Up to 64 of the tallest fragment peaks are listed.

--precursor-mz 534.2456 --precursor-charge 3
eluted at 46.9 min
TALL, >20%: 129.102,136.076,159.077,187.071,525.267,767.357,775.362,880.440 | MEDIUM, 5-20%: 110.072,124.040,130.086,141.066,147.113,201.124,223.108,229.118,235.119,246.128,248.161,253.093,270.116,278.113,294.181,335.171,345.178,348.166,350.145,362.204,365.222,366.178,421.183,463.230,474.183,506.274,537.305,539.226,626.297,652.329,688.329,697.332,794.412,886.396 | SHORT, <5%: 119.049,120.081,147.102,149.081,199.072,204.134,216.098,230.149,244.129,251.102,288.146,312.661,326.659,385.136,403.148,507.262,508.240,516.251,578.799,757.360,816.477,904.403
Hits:
1. APHDLYESYYNTK (almost certain)
Modifications: none
Theoretical neutral mass: 1599.7205 Da
Error: -3.5 ppm
Backbone bonds with an ion: 8 of 12
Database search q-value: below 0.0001
Taxon: Solanum lycopersicum
Neutral mass: 1599.715 Da
Fragment assignments: y1 147.113, y2 248.161, y3 362.204, y4 525.267, y5 688.329, y6 775.362, y7 904.403, b4 421.183, b6 697.332, y1-H2O 129.102, y1-NH3 130.086, y2-H2O 230.149, y3-NH3 345.178, y4-NH3 508.240, y7-H2O 886.396, b3-H2O 288.146, b5-H2O 516.251, int(DL-CO) 201.124, int(NT) 216.098, int(SY-CO) 223.108, int(DL) 229.118, int(PH) 235.119, int(SY) 251.102, int(HD) 253.093, int(YN) 278.113, int(PHD) 350.145, int(HDL) 366.178, int(PHDL) 463.230, int(PHDLY) 626.297, imm. H 110.072, imm. Y 136.076
Probably mixed in: GELDDTAAFK [z=2] - b2 187.071, y2 294.181, y5 537.305, y6 652.329, y7 767.357, y8 880.440

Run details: Taxonomy: Solanum lycopersicum. Sample details: strain: Micro-Tom; material: stamens from 10 mm floral buds. Protein digestion was performed with trypsin. Acquired on Q Exactive.